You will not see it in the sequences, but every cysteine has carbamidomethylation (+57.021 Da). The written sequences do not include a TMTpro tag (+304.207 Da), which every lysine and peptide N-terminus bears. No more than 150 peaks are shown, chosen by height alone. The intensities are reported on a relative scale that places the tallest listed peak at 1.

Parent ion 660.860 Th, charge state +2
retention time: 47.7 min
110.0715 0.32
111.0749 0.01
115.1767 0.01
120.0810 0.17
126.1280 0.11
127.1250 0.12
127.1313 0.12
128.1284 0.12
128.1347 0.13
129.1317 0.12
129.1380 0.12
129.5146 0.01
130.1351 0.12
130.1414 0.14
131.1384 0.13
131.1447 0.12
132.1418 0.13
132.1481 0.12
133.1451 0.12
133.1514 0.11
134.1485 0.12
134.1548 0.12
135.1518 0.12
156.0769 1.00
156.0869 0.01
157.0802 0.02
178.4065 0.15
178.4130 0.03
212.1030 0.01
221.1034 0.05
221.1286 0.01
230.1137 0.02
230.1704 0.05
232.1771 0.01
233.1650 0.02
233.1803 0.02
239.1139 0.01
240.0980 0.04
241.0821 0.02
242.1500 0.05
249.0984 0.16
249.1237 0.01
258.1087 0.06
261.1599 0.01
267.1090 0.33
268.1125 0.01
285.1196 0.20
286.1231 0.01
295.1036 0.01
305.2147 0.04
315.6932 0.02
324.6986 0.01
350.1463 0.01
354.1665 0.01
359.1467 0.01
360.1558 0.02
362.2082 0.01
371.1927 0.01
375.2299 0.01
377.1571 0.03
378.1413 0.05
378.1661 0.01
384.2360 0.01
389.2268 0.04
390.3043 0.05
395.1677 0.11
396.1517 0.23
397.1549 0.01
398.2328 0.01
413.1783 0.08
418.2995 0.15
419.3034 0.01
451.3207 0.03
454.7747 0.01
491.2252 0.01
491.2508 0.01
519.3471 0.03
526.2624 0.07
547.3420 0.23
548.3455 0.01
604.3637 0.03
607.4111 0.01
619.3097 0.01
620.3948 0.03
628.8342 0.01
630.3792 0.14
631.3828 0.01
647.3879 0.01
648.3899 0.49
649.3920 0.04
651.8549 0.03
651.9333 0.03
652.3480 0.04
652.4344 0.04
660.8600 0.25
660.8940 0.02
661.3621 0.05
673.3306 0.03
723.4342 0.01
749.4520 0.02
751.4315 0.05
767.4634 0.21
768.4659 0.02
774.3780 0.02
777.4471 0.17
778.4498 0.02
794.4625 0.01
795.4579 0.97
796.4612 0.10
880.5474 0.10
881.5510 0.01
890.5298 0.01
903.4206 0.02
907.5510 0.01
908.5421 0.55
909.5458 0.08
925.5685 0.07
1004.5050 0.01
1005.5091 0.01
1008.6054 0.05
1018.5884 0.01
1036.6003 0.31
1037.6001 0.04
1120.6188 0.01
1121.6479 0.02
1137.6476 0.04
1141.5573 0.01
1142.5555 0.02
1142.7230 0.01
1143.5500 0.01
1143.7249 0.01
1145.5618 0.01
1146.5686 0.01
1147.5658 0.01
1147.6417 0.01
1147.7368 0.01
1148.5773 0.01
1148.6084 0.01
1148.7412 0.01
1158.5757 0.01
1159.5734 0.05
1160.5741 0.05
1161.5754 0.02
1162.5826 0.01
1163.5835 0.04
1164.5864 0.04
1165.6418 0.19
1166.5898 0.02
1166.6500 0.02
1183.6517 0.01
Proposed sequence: LETFIQEH, confident
Modified residues: only the fixed ones
Calculated monoisotopic mass: 1319.7046 Da
Explained intensity: 86%
Organism: Homo sapiens
Neutral mass: 1319.705 Da
Cleavage: one end was not made by the enzyme
Stretches of unproven order: none
What each peak is:
110.0715 immonium H
111.0749 immonium H+i
120.0810 immonium F
126.1280 reporter
127.1250 reporter
127.1313 reporter
128.1284 reporter
128.1347 reporter
129.1317 reporter
129.1380 reporter
130.1351 reporter
130.1414 reporter
131.1384 reporter
131.1447 reporter
132.1418 reporter
132.1481 reporter
133.1451 reporter
133.1514 reporter
134.1485 reporter
134.1548 reporter
135.1518 reporter
156.0769 y1
157.0802 y1+i
221.1286 int. TF-CO
230.1137 int. QE-CO
233.1650 int. FI-CO
240.0980 int. QE-H2O
242.1500 int. IQ
249.1237 int. TF
258.1087 int. QE
261.1599 int. FI
267.1090 y2-H2O
268.1125 y2-H2O+i
285.1196 y2
286.1231 y2+i
305.2147 cleaved tag
360.1558 int. ETF-H2O
362.2082 int. TFI
371.1927 int. IQE
378.1661 int. ETF
390.3043 a1
395.1677 y3-H2O
396.1517 y3-NH3
397.1549 y3-NH3+i
413.1783 y3
418.2995 b1
419.3034 b1+i
491.2508 int. ETFI
519.3471 a2
526.2624 y4
547.3420 b2
548.3455 b2+i
620.3948 a3
630.3792 b3-H2O
631.3828 b3-H2O+i
648.3899 b3
649.3920 b3+i
651.8549 parent-H2O(2+)
652.3480 parent-NH3(2+)
660.8600 parent(2+)
661.3621 parent(2+)+i
673.3306 y5
767.4634 a4
768.4659 a4+i
774.3780 y6
777.4471 b4-H2O
778.4498 b4-H2O+i
795.4579 b4
796.4612 b4+i
880.5474 a5
881.5510 a5+i
890.5298 b5-H2O
903.4206 y7
908.5421 b5
909.5458 b5+i
1008.6054 a6
1018.5884 b6-H2O
1036.6003 b6
1037.6001 b6+i
1137.6476 a7
1147.6417 b7-H2O
1148.6084 b7-NH3
1165.6418 b7
1166.6500 b7+i

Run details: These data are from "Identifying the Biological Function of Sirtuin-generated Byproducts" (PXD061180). Sample species: Homo sapiens. Experimental condition: strain: HCT116; material: cell lysate; extract: soluble fraction after 48-58 °C heat gradient; multiplexed treatments: water control, O-acetyl-ADP-ribose, ADP-ribose, nicotinamide, NAD, AMP (1 mM each). Digest: trypsin. Setup: Orbitrap Fusion Lumos, HCD.